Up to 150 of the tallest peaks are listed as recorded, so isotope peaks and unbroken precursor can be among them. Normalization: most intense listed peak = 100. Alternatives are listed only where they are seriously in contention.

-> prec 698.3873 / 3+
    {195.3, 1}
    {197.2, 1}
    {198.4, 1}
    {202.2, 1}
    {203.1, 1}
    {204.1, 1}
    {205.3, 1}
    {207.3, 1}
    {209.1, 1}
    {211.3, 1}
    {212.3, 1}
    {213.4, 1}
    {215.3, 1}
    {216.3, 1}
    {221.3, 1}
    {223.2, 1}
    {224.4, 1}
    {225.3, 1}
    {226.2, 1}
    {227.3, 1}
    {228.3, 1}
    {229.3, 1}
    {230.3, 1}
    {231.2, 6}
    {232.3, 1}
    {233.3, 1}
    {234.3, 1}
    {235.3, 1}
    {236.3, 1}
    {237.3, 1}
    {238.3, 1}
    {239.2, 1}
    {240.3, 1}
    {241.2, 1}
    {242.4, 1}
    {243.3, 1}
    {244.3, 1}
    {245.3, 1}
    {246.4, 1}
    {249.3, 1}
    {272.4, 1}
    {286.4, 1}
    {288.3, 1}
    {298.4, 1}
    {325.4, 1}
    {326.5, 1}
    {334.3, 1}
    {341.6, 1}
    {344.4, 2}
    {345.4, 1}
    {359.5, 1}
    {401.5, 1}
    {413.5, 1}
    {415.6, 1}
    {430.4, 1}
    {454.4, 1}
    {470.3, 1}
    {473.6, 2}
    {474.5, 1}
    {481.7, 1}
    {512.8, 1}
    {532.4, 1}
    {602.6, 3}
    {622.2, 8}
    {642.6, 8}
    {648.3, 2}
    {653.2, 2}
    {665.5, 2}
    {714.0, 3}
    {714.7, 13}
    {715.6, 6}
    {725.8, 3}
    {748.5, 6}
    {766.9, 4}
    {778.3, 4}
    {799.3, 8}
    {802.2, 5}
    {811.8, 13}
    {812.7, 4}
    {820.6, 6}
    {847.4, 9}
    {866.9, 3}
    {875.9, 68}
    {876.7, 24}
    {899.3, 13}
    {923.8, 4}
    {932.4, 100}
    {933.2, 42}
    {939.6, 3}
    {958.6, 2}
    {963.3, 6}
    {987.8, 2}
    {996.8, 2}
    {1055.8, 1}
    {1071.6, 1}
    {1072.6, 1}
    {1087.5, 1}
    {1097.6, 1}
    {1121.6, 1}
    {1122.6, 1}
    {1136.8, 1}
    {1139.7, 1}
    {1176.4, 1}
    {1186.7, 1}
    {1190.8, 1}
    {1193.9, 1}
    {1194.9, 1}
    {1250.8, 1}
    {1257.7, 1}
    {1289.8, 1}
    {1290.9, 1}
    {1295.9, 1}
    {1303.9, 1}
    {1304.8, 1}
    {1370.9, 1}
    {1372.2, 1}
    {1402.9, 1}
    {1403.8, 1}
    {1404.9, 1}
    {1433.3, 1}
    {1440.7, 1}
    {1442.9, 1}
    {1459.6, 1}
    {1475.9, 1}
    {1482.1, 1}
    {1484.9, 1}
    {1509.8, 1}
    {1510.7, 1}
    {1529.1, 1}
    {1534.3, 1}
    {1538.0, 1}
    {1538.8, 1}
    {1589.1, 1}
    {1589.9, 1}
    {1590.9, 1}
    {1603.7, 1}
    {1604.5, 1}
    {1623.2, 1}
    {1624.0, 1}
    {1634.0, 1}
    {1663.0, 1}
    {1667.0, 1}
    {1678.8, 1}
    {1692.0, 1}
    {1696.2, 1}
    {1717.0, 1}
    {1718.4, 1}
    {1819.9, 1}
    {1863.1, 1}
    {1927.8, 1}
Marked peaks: 725.8: y12++, 811.8: y14++, 847.4: y15++, 875.9: y16++, 932.4: y17++, 602.6: b12++, 766.9: y13-H2O++
Likeliest peptide: TEIGAATFIALDKMAVWKK (confidence 0.90)
Formula: C97H157N23O26S
Matched intensity: 48%
Residues the ladder does not order: T1-E2, A6-T7, F8-D12, K13-K19

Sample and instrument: Origin (species): Gallus gallus. The digest was prepared with trypsin. Mass spectrometer used: LTQ Orbitrap Velos. Fragment masses are of low resolution, good to about 0.5 m/z.